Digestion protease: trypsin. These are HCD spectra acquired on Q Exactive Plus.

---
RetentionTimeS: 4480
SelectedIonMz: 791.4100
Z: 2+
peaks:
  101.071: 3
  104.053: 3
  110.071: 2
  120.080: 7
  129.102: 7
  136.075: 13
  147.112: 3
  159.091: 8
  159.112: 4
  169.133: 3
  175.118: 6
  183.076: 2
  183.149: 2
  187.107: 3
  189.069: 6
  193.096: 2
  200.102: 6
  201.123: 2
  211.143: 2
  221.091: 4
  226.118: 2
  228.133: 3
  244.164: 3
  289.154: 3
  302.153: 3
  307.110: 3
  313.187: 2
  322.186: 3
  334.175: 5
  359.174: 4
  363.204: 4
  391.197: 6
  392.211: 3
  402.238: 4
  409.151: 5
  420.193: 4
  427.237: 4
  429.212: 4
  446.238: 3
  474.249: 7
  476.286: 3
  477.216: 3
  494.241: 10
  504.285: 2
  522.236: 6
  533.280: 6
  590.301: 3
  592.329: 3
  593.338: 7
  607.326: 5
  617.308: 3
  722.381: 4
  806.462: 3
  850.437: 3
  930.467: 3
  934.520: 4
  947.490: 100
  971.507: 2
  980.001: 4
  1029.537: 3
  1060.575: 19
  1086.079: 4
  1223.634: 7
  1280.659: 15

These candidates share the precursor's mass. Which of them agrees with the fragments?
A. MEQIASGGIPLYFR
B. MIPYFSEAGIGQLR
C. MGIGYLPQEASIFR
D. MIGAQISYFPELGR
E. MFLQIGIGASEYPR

C, i.e. MGIGYLPQEASIFR. Totals of matched b and y ions: 2 for A, 1 for B, 14 for C, 3 for D and 1 for E.

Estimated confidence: 0.99
Peak labels:
y(8) 947.490
y(9) 1060.575
y(11) 1280.659
immonium Y 136.075
a(5) 494.241
immonium F 120.080
y(8)^2 474.249
y(5) 593.338
y(10) 1223.634
b(5) 522.236
y(1) 175.118
internal GIGY 391.197
b(2) 189.069
internal IGY 334.175
y(6) 722.381
b(4) 359.174
internal GY 221.091
internal GIG 228.133
immonium M 104.053
y(7) 850.437
immonium Q 101.071
y(8)-NH3 930.467
b(3) 302.153
b(6)-H2O 617.308
y(2) 322.186
internal SI 201.123
internal LP-CO 183.149
internal LP 211.143
internal GY-CO 193.096
internal PQ 226.118